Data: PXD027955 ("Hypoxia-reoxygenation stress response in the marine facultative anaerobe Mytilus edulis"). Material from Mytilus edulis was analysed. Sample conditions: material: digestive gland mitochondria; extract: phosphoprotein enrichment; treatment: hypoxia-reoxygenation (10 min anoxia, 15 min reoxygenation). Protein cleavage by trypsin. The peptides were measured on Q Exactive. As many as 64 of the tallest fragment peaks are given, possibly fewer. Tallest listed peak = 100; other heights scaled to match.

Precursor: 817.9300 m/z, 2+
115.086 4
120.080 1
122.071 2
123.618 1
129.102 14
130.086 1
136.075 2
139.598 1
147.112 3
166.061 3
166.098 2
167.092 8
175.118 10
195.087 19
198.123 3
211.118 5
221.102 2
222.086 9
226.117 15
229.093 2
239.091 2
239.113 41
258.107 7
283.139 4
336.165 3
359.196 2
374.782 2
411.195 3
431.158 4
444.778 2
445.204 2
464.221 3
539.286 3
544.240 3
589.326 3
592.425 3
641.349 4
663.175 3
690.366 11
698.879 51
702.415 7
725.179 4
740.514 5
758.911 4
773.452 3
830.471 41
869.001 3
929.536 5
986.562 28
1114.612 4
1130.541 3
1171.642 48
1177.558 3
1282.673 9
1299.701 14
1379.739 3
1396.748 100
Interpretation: THPQGQGVGALTALER (confidence 99%)
Modified residues: none | Formula: C69H115N23O23 | Monoisotopic mass: 1633.8536 Da | Intensity explained: 77% | Order not fixed by the main ion series: T1-H2, T12-E15
Peak identities: [(175.118, "y1"), (198.123, "internal PQ-CO"), (211.118, "a2"), (221.102, "b2-H2O"), (226.117, "internal PQ"), (239.113, "b2"), (283.139, "internal PQG"), (336.165, "b3"), (411.195, "internal PQGQ"), (464.221, "b4"), (589.326, "y5"), (641.349, "y13-H2O(2+)"), (690.366, "y14-NH3(2+)"), (698.879, "y14(2+)"), (702.415, "y6"), (773.452, "y7"), (830.471, "y8"), (929.536, "y9"), (986.562, "y10"), (1114.612, "y11"), (1130.541, "b12-NH3"), (1171.642, "y12"), (1282.673, "y13-NH3"), (1299.701, "y13"), (1379.739, "y14-NH3"), (1396.748, "y14")]